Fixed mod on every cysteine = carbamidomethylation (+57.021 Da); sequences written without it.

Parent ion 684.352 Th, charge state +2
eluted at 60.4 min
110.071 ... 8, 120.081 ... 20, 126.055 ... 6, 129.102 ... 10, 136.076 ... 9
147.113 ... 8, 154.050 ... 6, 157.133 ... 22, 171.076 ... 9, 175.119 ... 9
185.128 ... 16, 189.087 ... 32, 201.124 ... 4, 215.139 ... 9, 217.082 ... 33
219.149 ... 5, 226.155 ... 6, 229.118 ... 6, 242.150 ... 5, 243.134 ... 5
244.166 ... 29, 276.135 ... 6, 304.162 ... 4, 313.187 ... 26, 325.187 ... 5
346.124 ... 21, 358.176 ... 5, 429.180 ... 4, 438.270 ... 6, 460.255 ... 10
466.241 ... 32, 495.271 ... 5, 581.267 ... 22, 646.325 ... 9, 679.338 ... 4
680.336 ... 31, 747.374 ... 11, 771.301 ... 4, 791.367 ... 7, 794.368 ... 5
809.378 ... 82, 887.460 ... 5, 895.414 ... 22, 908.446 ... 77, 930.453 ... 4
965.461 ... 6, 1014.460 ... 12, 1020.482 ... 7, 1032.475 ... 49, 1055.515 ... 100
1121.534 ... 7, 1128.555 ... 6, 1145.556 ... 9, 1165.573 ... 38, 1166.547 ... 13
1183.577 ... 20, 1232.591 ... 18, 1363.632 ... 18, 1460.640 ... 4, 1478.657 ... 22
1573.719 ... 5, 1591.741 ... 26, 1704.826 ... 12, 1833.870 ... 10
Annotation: 175.119 y1; 466.241 y4; 581.267 y5; 680.336 y6; 809.378 y7; 908.446 y8; 1055.515 y9; 1183.577 y10; 185.128 b2; 313.187 b3; 460.255 b4; 791.367 y7-H2O; 1165.573 y10-H2O; 1166.547 y10-NH3; 157.133 a2; 201.124 int(VE-CO); 229.118 int(VE); 242.150 int(LQ); 276.135 int(QF); 120.081 F immonium; 136.076 Y immonium
Likeliest peptide: ALQFVEVDGYAR (prob. 0.99)
Modified residues: none
Calculated mass: 1366.6881 Da
Explained intensity: 53%
Bonds covered: 8 of 11
Measured neutral mass: 1366.689 Da
Residues the ladder does not order: A1-L2, G9-A11

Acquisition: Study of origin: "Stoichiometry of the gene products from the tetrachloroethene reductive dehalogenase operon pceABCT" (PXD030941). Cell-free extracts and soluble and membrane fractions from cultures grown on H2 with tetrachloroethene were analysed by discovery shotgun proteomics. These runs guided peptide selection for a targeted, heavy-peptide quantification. Sonication lysis, ultracentrifugation into soluble and membrane fractions, RapiGest, reduction/alkylation, Trypsin/LysC digestion, C18 stage tip; nanoLC C18 150 min gradient on Orbitrap Exploris 480, DDA top10 HCD. Proteins were subjected to digestion with trypsin. The peptides were measured on Orbitrap Exploris 480.